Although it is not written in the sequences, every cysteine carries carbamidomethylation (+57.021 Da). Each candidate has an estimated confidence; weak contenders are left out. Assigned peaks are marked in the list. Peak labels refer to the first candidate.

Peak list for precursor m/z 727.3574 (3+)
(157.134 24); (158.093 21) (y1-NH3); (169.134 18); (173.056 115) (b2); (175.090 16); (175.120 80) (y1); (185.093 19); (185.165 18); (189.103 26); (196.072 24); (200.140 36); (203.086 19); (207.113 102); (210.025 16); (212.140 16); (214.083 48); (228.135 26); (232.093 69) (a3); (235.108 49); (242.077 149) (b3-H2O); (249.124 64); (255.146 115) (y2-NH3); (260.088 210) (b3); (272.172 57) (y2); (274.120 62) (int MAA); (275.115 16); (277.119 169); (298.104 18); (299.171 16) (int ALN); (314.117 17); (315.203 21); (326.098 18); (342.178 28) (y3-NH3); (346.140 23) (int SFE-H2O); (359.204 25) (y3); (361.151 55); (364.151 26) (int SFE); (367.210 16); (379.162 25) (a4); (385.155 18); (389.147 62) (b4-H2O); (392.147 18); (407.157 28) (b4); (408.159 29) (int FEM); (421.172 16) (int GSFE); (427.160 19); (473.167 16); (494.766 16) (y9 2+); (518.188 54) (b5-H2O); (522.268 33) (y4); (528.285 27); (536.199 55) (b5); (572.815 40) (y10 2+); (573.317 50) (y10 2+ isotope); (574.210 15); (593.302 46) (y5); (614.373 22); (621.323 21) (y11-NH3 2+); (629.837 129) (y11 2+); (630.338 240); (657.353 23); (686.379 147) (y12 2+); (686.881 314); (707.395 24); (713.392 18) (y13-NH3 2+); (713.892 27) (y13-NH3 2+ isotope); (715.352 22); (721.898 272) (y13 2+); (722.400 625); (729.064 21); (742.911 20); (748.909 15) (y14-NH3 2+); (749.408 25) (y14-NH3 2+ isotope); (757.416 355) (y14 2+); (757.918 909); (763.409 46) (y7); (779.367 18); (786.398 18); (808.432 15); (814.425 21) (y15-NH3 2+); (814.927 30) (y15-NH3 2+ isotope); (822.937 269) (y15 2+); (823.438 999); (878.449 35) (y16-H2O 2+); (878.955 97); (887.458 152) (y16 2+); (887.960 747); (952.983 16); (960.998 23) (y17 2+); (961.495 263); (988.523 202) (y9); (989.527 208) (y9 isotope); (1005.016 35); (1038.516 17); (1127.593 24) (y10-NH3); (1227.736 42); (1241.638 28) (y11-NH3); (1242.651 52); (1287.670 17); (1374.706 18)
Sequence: DGSFEMAALNRPQGLAYSPR
Confidence: very high, 99%
Chemical formula: C94H146N28O30S | Theoretical neutral mass: 2179.0480 Da | Cleavages seen: 16 of 19 | Source protein: Thioredoxin domain-containing protein (CHLRE_13g586050v5, A0A2K3D0R0) | Neutral mass: 2179.050 Da | Order taken from the database: D1-G2, P12-Q13, G14-L15

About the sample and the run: Taxon: Chlamydomonas reinhardtii. Proteins were cut into peptides with trypsin. The instrument was Orbitrap Exploris 480.